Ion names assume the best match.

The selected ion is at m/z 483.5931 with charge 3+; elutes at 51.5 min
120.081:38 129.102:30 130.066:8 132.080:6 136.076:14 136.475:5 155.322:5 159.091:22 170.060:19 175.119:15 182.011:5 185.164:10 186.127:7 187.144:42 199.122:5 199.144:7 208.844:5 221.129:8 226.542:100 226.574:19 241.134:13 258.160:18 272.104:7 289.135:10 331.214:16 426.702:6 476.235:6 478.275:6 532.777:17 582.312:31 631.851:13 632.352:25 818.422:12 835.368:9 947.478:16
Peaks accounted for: 175.119 is y1 +R, 331.214 is y2 +R, 426.702 is y6 2+, 476.235 is y7 2+ +V, 532.777 is y8 2+ +I, 582.312 is y9 2+ +V, 631.851 is y10 2+ +V, 835.368 is y6-NH3, 258.160 is a2, 136.076 is imm. Y, 159.091 is imm. W
Peptide: WVVIVYENDRR
Probability: 0.99
Modifications: none
Chemical formula: C66H101N19O18
Theoretical neutral mass: 1447.7572 Da
Share of listed intensity explained: 29%
Bonds covered: 7 of 10
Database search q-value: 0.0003
Source protein: Argonaute-like protein (FOMPIDRAFT_1023402, S8ECS4)
Position in protein: 495-505
Order taken from the database: Y6-D9

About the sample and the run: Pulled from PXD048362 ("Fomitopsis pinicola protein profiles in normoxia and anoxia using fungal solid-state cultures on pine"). Taxonomy: Fomitopsis pinicola. Digest: trypsin. What were the spectra measured on? Orbitrap Exploris 480.